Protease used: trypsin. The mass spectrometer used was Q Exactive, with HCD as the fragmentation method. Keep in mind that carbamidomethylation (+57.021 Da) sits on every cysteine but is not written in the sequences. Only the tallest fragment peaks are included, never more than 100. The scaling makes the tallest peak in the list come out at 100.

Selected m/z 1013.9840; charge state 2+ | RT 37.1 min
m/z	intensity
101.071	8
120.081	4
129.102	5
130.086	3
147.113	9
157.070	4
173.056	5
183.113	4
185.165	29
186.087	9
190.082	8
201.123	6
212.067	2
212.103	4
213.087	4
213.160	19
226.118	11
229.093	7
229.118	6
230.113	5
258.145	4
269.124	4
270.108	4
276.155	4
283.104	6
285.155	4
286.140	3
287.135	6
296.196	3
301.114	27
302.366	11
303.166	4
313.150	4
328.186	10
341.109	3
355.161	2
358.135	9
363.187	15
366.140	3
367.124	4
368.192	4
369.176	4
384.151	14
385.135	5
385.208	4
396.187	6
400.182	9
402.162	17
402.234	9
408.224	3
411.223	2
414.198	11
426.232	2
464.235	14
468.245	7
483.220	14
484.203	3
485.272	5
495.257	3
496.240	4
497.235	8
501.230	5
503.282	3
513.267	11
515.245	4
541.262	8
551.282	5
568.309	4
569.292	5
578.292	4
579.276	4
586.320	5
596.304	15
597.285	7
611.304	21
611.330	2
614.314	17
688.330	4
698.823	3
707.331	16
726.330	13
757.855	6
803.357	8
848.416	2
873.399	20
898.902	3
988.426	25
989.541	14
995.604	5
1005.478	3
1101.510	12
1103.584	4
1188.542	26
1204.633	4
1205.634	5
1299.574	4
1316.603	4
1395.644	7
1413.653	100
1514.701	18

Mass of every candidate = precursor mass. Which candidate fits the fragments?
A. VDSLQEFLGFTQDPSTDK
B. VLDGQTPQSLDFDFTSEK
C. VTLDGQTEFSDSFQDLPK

B, that is, VLDGQTPQSLDFDFTSEK.

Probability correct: 0.99
Labelled peaks:
mz,ion
101.071,imm(Q)
120.081,imm(F)
129.102,y1-18
130.086,y1-17
147.113,y1
173.056,DG internal
183.113,SL-18 internal
185.165,a2
186.087,GQ internal
201.123,SL internal
212.103,QT-18 internal
213.160,b2
226.118,PQ internal
229.118,LD internal
230.113,QT internal
258.145,y2-18
269.124,GQT-18 internal
276.155,y2
286.140,LDG internal
287.135,GQT internal
301.114,DGQ internal
313.150,PQS internal
328.186,b3
363.187,y3
385.208,b4
402.162,DGQT internal
414.198,LDGQ internal
426.232,PQSL internal
464.235,y4
485.272,a5
495.257,b5-18
496.240,b5-17
513.267,b5
541.262,PQSLD internal
586.320,a6
596.304,b6-18
597.285,b6-17
611.304,y5
614.314,b6
688.330,PQSLDF internal
698.823,y12-17(2+)
707.331,y12(2+)
726.330,y6
757.855,y13(2+)
873.399,y7
898.902,y16-18(2+)
988.426,y8
1005.478,prec-17(2+)
1101.510,y9
1188.542,y10
1299.574,y11-17
1316.603,y11
1395.644,y12-18
1413.653,y12
1514.701,y13